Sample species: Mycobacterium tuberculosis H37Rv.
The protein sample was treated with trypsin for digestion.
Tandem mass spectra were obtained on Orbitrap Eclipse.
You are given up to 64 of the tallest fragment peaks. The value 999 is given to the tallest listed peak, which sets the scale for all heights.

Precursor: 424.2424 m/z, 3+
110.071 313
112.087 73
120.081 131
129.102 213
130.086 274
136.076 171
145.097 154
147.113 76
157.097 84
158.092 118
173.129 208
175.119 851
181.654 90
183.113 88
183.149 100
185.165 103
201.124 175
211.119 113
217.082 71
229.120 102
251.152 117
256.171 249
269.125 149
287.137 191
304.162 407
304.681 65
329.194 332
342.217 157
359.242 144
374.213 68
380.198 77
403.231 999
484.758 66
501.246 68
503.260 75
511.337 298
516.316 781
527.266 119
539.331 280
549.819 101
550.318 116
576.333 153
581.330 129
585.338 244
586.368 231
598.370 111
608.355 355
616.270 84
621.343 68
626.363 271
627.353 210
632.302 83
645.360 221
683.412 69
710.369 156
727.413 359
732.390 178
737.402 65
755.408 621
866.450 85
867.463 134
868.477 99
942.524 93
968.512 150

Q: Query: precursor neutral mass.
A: That works out to 1269.705 Da: (m/z − 1.00728) × 3.

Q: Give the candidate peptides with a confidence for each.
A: TARPLSELVER (99%)

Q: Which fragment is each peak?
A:
* 112.087 = Imm-R-NH3
* 145.097 = a2
* 158.092 = y1-NH3
* 173.129 = LS-CO internal
* 175.119 = y1
* 183.113 = LS-H2O internal
* 201.124 = LS internal
* 217.082 = SE internal
* 229.120 = VE internal
* 287.137 = y2-NH3
* 304.162 = y2
* 304.681 = b6-H2O++
* 329.194 = b3
* 403.231 = y3
* 511.337 = a5
* 516.316 = y4
* 539.331 = b5
* 549.819 = y9++
* 550.318 = y9++ M+1
* 576.333 = y10-H2O++
* 585.338 = y10++
* 598.370 = a6
* 608.355 = b6-H2O
* 626.363 = b6
* 627.353 = y5-H2O
* 645.360 = y5
* 727.413 = a7
* 732.390 = y6
* 737.402 = b7-H2O
* 755.408 = b7
* 942.524 = y8

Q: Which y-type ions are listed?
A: y1, y2, y3, y4, y5, y6, y8, y9 and y10.

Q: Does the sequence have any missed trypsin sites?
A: None present.

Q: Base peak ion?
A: The ion y3 accounts for m/z 403.231: the last 3 residues (VER), charge 1+.

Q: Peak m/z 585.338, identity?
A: Peak m/z 585.338 -> y10++: the last 10 residues (ARPLSELVER), charge 2+.